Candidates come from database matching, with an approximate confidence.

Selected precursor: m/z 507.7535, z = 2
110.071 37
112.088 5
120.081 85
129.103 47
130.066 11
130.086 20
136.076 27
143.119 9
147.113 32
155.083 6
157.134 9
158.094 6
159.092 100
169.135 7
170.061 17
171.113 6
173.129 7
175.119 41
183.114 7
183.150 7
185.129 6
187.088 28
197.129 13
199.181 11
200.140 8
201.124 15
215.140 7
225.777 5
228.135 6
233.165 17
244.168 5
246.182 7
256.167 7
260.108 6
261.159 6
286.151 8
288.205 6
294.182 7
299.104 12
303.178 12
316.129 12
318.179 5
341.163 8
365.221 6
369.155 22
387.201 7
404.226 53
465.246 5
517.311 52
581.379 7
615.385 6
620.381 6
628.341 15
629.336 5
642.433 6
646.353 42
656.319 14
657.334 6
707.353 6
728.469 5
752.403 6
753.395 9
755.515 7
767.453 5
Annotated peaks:
ion	m/z
y1 +R	175.119
y2 +Q	303.178
y3 +T	404.226
y4 +I	517.311
y5 +E	646.353
b3 +[Gln->pyro-Glu]-QAW	369.155
y1-NH3	158.094
y2-NH3	286.151
y3-NH3	387.201
y5-H2O	628.341
a2	155.083
a3	341.163
R-NH3 immonium	112.088
W immonium	159.092
Ranked matches:
- [Gln->pyro-Glu]-QAWEITQR [99%]
Modified residues: cyclisation to pyroglutamate on the N-terminus | Calculated monoisotopic mass: 1013.4930 Da | Matched intensity: 38% | Observed mass: 1013.492 Da | Residues the ladder does not order: Q1-W3

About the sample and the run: Proteins were digested with trypsin. Fragmentation | HCD.